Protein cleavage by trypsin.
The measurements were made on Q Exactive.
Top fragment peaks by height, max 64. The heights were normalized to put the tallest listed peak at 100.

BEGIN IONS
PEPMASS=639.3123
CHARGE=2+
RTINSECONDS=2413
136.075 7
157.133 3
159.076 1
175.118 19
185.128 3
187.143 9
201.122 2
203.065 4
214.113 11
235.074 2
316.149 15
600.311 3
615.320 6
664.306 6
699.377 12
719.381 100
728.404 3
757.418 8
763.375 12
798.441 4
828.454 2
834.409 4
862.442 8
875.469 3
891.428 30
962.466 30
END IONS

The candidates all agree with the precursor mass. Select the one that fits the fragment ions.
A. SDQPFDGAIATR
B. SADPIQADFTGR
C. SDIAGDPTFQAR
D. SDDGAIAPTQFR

Answer: C
Matched ions (b and y): 2 for A, 2 for B, 7 for C and 3 for D.

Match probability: 99%
Peaks accounted for: 157.133 = internal IA-CO, 175.118 = y1, 185.128 = internal IA, 203.065 = b2, 316.149 = b3, 719.381 = y6, 834.409 = y7, 891.428 = y8, 962.466 = y9